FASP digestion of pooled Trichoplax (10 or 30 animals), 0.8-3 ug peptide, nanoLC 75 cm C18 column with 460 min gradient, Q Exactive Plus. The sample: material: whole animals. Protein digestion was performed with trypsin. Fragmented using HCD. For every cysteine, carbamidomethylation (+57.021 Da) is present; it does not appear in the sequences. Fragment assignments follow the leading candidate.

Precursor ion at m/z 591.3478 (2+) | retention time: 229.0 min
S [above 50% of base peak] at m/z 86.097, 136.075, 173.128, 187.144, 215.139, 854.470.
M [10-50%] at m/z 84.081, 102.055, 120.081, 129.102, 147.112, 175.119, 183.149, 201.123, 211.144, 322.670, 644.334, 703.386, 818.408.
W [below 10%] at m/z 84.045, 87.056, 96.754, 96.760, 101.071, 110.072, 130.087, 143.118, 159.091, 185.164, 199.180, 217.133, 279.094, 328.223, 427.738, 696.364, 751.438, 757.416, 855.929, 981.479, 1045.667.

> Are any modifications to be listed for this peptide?
The answer is no.

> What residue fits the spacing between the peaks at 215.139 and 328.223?
The difference is 113.084, which corresponds to leucine or isoleucine (L/I), residue mass 113.084.

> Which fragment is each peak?
175.119 → y1 +R
644.334 → y6
322.670 → y6++
757.416 → y7 +L
854.470 → y8 +P
427.738 → y8++
215.139 → b2 +TL
328.223 → b3 +L
187.144 → a2
183.149 → internal-LP-CO
211.144 → internal-LP
84.045 → immonium E-H2O
86.097 → immonium L/I
102.055 → immonium E

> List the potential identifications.
TLLPLPVGSER 99%

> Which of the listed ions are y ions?
y1, y6, y7 and y8.

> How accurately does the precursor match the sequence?
From the calculated m/z, 591.3481, an error of -0.4 ppm follows.

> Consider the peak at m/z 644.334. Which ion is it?
The ion y6 accounts for m/z 644.334: the last 6 residues (PVGSER), charge 1+.

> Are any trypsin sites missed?
No missed cleavages.